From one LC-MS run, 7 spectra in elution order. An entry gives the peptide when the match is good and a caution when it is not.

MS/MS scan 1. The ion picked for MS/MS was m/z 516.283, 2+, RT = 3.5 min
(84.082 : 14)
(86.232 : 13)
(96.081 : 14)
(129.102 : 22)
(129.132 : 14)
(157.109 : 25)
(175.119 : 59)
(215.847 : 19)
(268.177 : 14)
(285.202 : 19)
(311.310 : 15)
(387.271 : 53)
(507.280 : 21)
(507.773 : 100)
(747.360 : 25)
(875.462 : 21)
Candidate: RKPTSESAR (highly likely, 90%)
Mods: none
Precursor neutral mass: 1030.551 Da
Identified fragments: 175.12 [y1], 747.36 [y7], 875.46 [y8], 285.20 [b2], 157.11 [y1-H2O], 268.18 [b2-NH3], 507.28 [precursor-H2O++], 507.77 [precursor-NH3++], 84.08 [imm(K-NH3)]

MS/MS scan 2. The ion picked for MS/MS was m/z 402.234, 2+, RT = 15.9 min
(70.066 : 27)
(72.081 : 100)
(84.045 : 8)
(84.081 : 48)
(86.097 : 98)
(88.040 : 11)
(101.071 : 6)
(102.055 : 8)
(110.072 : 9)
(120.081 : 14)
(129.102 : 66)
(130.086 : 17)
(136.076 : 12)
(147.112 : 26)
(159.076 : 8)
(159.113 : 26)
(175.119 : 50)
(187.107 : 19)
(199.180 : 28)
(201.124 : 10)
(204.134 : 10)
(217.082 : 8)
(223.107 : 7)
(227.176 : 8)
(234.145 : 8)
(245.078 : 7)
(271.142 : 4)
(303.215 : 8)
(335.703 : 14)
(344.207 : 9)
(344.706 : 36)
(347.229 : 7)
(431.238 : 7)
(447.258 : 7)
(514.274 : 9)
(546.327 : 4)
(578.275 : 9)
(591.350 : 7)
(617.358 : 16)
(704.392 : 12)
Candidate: VSAAQISK (almost certain, 99%)
Mods: none
Precursor neutral mass: 802.453 Da
Identified fragments: 147.11 [y1], 234.15 [y2], 347.23 [y3], 546.33 [y5], 617.36 [y6], 704.39 [y7], 187.11 [b2], 129.10 [y1-H2O], 130.09 [y1-NH3], 159.11 [a2], 159.08 [int. SA], 201.12 [int. IS], 271.14 [int. AAQ], 72.08 [imm(V)], 84.05 [imm(Q-NH3)], 84.08 [imm(K-NH3)], 86.10 [imm(L/I)], 101.07 [imm(Q)]

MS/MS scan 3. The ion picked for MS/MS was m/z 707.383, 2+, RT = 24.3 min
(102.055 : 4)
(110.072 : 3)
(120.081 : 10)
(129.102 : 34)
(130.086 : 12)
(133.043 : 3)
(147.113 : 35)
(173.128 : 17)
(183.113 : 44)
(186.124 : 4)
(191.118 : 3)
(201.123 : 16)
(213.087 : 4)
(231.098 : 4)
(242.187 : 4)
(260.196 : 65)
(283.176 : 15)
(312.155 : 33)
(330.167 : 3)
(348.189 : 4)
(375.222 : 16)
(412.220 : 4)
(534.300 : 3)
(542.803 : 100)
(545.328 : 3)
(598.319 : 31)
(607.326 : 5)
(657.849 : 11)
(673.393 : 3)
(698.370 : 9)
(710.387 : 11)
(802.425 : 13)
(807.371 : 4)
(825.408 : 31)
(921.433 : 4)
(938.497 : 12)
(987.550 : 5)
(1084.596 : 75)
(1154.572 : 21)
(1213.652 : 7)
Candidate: VTEPGKEQAVDLK (almost certain, 99%)
Mods: none
Precursor neutral mass: 1412.751 Da
Identified fragments: 147.11 [y1], 260.20 [y2], 375.22 [y3], 545.33 [y5], 673.39 [y6], 802.43 [y7], 987.55 [y9], 1084.60 [y10], 542.80 [y10++], 1213.65 [y11], 607.33 [y11++], 657.85 [y12++], 201.12 [b2], 330.17 [b3], 1154.57 [b11], 129.10 [y1-H2O], 130.09 [y1-NH3], 242.19 [y2-H2O], 534.30 [y10-NH3++], 598.32 [y11-H2O++], 183.11 [b2-H2O], 312.16 [b3-H2O], 173.13 [a2], 698.37 [precursor-H2O++], 186.12 [int. GK], 213.09 [int. TE-H2O], 231.10 [int. TE], 283.18 [int. PGK], 412.22 [int. EPGK], 102.06 [imm(E)]

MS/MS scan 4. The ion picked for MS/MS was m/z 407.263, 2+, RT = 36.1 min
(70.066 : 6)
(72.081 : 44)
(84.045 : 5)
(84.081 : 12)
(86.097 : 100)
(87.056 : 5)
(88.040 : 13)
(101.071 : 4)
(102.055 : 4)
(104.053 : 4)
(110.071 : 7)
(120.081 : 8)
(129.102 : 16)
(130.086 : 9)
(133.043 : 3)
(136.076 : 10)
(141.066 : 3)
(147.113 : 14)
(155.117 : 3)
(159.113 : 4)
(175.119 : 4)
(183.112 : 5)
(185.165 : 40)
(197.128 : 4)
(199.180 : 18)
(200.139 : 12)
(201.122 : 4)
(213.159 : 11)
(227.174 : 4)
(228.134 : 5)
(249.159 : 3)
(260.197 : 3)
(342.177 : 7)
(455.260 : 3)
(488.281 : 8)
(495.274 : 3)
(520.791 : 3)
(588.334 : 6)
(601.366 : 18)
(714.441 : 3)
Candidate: VLLNNIK (about even, 60%) / VLINNLK (less likely, 30%) / VILNNIK (less likely, 5%)
Precursor neutral mass: 812.511 Da
Identified fragments (first sequence): 147.11 [y1], 260.20 [y2], 488.28 [y4], 601.37 [y5], 213.16 [b2], 129.10 [y1-H2O], 130.09 [y1-NH3], 185.17 [a2], 199.18 [int. LL-CO], 200.14 [int. LN-CO], 227.17 [int. LL], 228.13 [int. LN], 342.18 [int. LNN], 455.26 [int. LLNN], 72.08 [imm(V)], 84.08 [imm(K-NH3)], 86.10 [imm(L/I)], 87.06 [imm(N)]

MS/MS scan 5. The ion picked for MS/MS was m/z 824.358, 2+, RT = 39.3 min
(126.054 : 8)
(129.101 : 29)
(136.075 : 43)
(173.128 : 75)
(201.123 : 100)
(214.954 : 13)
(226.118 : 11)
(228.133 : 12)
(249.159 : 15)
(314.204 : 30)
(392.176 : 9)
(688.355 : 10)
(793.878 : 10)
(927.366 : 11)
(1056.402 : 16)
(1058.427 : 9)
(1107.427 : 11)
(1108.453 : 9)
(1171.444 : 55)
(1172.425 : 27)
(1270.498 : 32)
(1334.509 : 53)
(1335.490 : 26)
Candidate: SLLYDENDM(ox)TSSEK (highly likely, 90%)
Mods: oxidation on M9
Precursor neutral mass: 1646.701 Da
Identified fragments: 927.37 [y8], 1056.40 [y9], 1171.44 [y10], 1334.51 [y11], 201.12 [b2], 314.20 [b3], 129.10 [y1-H2O], 1270.50 [y11-CH4SO], 173.13 [a2], 392.18 [int. LYD], 136.08 [imm(Y)]

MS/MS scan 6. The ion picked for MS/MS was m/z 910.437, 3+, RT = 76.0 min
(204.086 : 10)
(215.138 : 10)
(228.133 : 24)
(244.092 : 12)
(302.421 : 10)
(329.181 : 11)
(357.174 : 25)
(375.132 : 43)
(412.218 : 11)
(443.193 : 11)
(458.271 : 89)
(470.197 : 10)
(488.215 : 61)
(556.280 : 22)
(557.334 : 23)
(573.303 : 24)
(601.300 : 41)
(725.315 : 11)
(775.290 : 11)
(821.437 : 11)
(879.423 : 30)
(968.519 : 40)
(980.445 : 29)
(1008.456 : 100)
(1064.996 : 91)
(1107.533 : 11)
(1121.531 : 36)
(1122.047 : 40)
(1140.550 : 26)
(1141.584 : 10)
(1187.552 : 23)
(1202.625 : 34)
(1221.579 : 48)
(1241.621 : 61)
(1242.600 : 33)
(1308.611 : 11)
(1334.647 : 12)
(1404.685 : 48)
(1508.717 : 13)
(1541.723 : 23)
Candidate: IGGEMILGGSDSAHYTGDFTYVPVSR (almost certain, 99%)
Mods: none
Precursor neutral mass: 2728.289 Da
Identified fragments: 458.27 [y4], 557.33 [y5], 821.44 [y7], 968.52 [y8], 1140.55 [y10], 1241.62 [y11], 1404.69 [y12], 1541.72 [y13], 1008.46 [y19++], 1065.00 [y20++], 1121.53 [y21++], 1308.61 [y25++], 228.13 [b3], 357.17 [b4], 488.22 [b5], 601.30 [b6], 1242.60 [y23-H2O++], 329.18 [a4], 573.30 [a6], 244.09 [int. GGE], 375.13 [int. GGEM]

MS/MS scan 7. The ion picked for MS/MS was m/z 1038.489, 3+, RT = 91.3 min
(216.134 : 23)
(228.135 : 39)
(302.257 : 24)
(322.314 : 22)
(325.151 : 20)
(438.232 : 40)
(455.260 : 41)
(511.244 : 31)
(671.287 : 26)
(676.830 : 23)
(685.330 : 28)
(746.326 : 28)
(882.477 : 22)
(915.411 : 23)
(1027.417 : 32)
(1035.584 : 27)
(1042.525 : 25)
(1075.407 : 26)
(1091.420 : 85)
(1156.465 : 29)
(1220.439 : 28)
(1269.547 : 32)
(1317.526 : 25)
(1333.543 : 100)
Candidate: QVNIMC(cam)PEGLNILANIIEGNYDSM(ox)NM(ox)K (about even, 60%)
Precursor neutral mass: 3112.445 Da
Identified fragments: 1091.42 [y9], 1220.44 [y10], 1333.54 [y11], 228.14 [b2], 455.26 [b4], 746.33 [b6], 1027.42 [y9-CH4SO], 1269.55 [y11-CH4SO], 325.15 [b3-NH3], 438.23 [b4-NH3]

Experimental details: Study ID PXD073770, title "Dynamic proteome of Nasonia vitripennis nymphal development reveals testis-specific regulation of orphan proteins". Sampled organism(s): Nasonia vitripennis. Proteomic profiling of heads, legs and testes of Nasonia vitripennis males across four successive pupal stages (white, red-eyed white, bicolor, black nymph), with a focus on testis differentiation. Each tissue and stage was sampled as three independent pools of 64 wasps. Proteins were digested with trypsin. The mass spectrometer used for acquisition was Q Exactive HF.